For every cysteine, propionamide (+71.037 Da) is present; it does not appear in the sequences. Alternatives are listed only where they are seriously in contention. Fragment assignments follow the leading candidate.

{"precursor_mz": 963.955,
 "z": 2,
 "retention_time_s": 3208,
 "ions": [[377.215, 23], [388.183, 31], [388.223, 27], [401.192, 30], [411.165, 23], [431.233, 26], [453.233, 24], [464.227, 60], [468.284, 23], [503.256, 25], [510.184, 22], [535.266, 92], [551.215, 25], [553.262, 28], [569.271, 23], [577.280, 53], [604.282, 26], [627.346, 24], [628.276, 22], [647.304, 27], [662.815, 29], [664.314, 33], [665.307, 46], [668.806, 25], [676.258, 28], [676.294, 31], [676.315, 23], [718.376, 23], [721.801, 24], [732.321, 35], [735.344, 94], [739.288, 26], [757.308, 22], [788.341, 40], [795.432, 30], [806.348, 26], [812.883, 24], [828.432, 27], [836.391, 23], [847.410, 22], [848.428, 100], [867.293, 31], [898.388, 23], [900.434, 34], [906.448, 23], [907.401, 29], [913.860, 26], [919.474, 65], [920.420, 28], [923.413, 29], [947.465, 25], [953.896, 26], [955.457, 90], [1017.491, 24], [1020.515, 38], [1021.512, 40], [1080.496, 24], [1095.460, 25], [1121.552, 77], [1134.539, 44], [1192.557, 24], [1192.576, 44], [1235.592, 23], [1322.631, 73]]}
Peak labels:
ion	m/z
y3	464.23
y4	535.27
y5	664.31
y6	735.34
y7	848.43
y8	919.47
y9	1020.52
y10	1121.55
y11	1235.59
y12	1322.63
y13++	718.38
b7	806.35
b8	907.40
b11	1192.58
b7-H2O	788.34
precursor-NH3++	955.46
int NTTA	388.18
y9 M+1	1021.51
Interpretation: AVCM[+15.9949]LSNTTAIAEAW[+31.9898]AR
Estimated probability: 85%
Formula: C80H131N23O28S2; Theoretical neutral mass: 1925.8975 Da; Cleavages seen: 11 of 16; Stretches of unproven order: A1-M4, W15-R17

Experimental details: The sample was taken from Homo sapiens. Experimental condition: material: cerebral cortex; clinical group: chronic traumatic encephalopathy; extract: sarkosyl-insoluble fraction. Digestion was done with trypsin. The instrument in this experiment was timsTOF Pro.